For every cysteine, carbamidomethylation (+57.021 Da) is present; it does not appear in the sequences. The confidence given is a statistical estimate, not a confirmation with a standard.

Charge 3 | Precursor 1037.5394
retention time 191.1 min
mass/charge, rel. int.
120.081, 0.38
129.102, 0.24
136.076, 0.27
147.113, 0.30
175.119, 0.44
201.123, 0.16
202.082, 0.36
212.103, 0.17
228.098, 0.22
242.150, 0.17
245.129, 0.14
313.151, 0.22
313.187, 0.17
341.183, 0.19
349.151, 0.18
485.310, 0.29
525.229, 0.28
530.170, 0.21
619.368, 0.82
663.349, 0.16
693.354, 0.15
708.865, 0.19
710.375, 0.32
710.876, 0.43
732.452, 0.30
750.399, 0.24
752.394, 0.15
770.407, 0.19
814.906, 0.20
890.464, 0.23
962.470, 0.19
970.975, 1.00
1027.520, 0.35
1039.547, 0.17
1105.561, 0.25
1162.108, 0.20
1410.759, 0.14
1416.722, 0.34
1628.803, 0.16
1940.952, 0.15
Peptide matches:
1) GTSLQSTILGVIPNTPDPASDAQDLPPLHR (0.90)
Elemental formula: C135H220N38O46; Theoretical neutral mass: 3109.6044 Da; Share of listed intensity explained: 58%; Bond coverage: 9 of 29; Source protein: Lon protease homolog 2, peroxisomal (LONP2, Q86WA8); Measured neutral mass: 3109.596 Da; Residues whose order the peaks leave open: G1-I8, G10-V11, P13-T15, P16-D17, P18-D24, P26-H29
Matched peaks: 175.119 y1 | 619.368 y5 | 732.452 y6 | 1416.722 y13 | 708.865 y13++ | 1628.803 y15 | 814.906 y15++ | 1940.952 y18 | 970.975 y18++ | 1027.520 y19++ | 1105.561 y21++ | 1162.108 y22++ | 962.470 y18-NH3++ | 228.098 b3-H2O | 341.183 b4-H2O | 770.407 b8-H2O | 201.123 int. SL | 212.103 int. PN | 242.150 int. LQ | 313.151 int. PNT | 525.229 int. PNTPD

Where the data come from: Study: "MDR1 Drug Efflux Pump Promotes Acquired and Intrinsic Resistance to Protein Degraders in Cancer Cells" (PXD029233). The origin of the sample is Homo sapiens. Experimental condition: strain: SUM159; material: cancer cells; resistance: MZ1-resistant; extract: total proteome. Cleavage enzyme: trypsin. Acquired with HCD fragmentation.